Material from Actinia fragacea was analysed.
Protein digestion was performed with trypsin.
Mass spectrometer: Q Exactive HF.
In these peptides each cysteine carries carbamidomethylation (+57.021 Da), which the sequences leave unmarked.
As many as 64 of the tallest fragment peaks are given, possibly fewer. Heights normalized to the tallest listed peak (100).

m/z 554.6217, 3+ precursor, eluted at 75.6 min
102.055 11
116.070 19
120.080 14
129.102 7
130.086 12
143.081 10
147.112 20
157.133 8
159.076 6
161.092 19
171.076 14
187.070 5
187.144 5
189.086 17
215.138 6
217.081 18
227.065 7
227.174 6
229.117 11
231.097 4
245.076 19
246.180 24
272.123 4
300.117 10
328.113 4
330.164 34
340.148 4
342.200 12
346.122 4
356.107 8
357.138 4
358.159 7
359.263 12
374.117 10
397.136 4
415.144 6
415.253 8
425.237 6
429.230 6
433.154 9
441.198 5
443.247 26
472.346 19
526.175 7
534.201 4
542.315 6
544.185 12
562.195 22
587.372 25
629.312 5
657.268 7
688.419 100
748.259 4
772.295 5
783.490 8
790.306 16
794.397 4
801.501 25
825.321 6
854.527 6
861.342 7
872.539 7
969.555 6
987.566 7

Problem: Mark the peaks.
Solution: y1 147.112; y2 246.180; y3 359.263; y4 472.346; y5 587.372; y6 688.419; y7 801.501; y8 872.539; y9 987.566; b2 189.086; b4 433.154; b5 562.195; b7 790.306; b8 861.342; y1-18 129.102; y1-17 130.086; y7-18 783.490; y8-18 854.527; y9-18 969.555; y10-17(2+) 542.315; b2-18 171.076; b3-18 300.117; b4-18 415.144; b5-18 544.185; b6-18 657.268; b7-18 772.295; a2 161.092; a5 534.201; DA-28 internal 159.076; DA internal 187.070; LT-28 internal 187.144; LT internal 215.138; TD internal 217.081; ED-18 internal 227.065; LL internal 227.174; LD internal 229.117; TE internal 231.097; ED internal 245.076; TED-18 internal 328.113; LTD internal 330.164; DEL-18 internal 340.148; DLL internal 342.200; TED internal 346.122; EDE-18 internal 356.107; DEL internal 358.159; EDE internal 374.117; LTDL internal 443.247; immonium E 102.055

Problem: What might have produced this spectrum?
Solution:
1. STEDELDALTDLLVK | confident